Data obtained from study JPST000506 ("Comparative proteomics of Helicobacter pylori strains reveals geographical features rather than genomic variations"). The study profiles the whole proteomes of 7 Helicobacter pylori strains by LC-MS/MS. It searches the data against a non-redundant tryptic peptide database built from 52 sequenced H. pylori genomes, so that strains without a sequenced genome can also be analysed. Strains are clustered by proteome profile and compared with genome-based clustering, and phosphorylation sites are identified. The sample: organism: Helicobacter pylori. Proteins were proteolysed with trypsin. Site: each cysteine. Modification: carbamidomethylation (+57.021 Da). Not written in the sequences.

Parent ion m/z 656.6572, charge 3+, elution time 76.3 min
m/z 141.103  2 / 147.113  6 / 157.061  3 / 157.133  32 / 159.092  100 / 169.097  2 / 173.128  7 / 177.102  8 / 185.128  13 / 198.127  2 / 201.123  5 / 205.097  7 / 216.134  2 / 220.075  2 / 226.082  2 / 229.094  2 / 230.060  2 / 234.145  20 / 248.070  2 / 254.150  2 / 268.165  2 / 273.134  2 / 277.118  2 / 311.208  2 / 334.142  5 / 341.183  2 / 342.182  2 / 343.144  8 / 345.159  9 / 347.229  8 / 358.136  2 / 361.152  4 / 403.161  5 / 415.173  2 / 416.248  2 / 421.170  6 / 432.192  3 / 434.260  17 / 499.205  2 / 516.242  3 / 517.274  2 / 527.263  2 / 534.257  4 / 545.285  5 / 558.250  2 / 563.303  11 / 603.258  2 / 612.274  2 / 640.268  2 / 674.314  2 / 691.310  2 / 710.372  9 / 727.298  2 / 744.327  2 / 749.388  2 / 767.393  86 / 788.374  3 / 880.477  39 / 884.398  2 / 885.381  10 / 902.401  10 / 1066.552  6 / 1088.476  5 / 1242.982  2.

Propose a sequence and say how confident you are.
ALCSLENNWLGFESLSK, 0.99

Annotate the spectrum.
y(1) (147.113) | a(2) (157.133) | imm W (159.092) | internal SL-CO (173.128) | internal GF-CO (177.102) | b(2) (185.128) | internal SL (201.123) | internal GF (205.097) | y(2)-H2O (216.134) | internal CS-CO (220.075) | internal NN (229.094) | internal CS-H2O (230.060) | y(2) (234.145) | internal CS (248.070) | internal FE (277.118) | internal GFE (334.142) | internal LCS-H2O (343.144) | b(3) (345.159) | y(3) (347.229) | internal ENN (358.136) | internal LCS (361.152) | internal NNW (415.173) | y(4)-H2O (416.248) | internal GFES (421.170) | b(4) (432.192) | y(4) (434.260) | b(5)-H2O (527.263) | y(5) (563.303) | b(6) (674.314) | y(6) (710.372) | y(7)-H2O (749.388) | y(7) (767.393) | y(8) (880.477) | b(8)-H2O (884.398) | b(8)-NH3 (885.381) | b(8) (902.401) | y(9) (1066.552) | b(9) (1088.476)

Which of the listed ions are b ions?
b2, b3, b4, b6, b8 and b9.

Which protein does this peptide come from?
Carbamoyl phosphate synthase large chain (carB, O25577, Helicobacter pylori), residues 394 to 410.